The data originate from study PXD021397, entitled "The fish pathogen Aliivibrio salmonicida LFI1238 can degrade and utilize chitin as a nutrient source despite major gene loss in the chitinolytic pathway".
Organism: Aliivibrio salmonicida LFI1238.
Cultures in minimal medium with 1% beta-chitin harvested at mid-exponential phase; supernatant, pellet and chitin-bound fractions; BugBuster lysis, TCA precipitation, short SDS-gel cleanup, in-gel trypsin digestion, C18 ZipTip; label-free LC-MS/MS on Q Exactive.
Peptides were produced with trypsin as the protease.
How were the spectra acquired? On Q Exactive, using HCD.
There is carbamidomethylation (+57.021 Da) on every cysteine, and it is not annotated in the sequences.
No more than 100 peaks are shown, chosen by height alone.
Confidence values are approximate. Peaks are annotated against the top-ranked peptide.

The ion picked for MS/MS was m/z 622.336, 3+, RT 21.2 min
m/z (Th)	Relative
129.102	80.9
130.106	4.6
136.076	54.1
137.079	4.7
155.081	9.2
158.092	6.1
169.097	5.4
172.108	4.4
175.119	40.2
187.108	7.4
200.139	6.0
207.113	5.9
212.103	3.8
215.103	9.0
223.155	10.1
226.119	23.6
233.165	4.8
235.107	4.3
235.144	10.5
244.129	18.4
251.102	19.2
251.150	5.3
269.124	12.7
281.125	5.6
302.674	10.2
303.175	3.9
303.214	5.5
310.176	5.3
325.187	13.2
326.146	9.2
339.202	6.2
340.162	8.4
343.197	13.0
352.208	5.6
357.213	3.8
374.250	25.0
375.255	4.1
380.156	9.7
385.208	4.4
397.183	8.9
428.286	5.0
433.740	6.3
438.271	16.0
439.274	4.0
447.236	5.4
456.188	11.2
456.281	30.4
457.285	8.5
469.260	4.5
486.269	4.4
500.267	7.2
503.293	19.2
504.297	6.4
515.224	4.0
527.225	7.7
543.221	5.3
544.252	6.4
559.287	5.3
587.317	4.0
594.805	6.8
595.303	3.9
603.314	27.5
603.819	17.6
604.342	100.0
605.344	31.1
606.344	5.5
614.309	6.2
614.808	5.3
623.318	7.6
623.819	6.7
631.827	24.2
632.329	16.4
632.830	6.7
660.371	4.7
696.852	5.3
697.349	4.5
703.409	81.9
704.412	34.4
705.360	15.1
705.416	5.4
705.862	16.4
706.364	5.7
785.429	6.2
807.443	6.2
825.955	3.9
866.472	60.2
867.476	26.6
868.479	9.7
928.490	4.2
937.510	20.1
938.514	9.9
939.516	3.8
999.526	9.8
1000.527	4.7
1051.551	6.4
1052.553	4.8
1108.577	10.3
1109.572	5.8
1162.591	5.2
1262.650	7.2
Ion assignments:
175.119	y1+
303.214	y2+
374.250	y3+
503.293	y4+
604.342	y5+
302.674	y5++
703.409	y6+
352.208	y6++
866.472	y7+
433.740	y7++
937.510	y8+
469.260	y8++
1051.551	y9+
1108.577	y10+
603.314	y11++
1262.650	y12+
631.827	y12++
705.360	y13++
825.955	y15++
215.103	b2+
343.197	b3+
456.281	b4+
660.371	b6+
928.490	b9+
999.526	b10+
500.267	b10++
1162.591	b11+
158.092	y1-NH3+
486.269	y4-NH3+
587.317	y5-NH3+
594.805	y11-NH3++
696.852	y13-NH3++
325.187	b3-H2O+
438.271	b4-H2O+
187.108	a2+
428.286	a4+
155.081	int GP
200.139	int AK
207.113	int AY-CO
212.103	int GPG
235.107	int AY
244.129	int DK
269.124	int PGN
326.146	int GPGN
340.162	int PGNA
357.213	int DKI
136.076	imm Y
137.079	imm Y isotope
303.175	y5++ isotope
375.255	y3+ isotope
439.274	b4-H2O+ isotope
457.285	b4+ isotope
504.297	y4+ isotope
595.303	y11-NH3++ isotope
603.819	y11++ isotope
605.344	y5+ isotope
606.344	y5+ 2nd isotope
632.329	y12++ isotope
632.830	y12++ 2nd isotope
697.349	y13-NH3++ isotope
704.412	y6+ isotope
705.416	y6+ 2nd isotope
705.862	y13++ isotope
706.364	y13++ 2nd isotope
867.476	y7+ isotope
868.479	y7+ 2nd isotope
938.514	y8+ isotope
939.516	y8+ 2nd isotope
1000.527	b10+ isotope
1052.553	y9+ isotope
1109.572	y10+ isotope
Match: VDKIFGPGNAYVTEAKR (secure)
Modifications: none
Chemical formula: C84H133N23O25
Calculated monoisotopic mass: 1863.9843 Da
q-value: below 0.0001
Species: Aliivibrio salmonicida
Residues the ladder does not order: V1-D2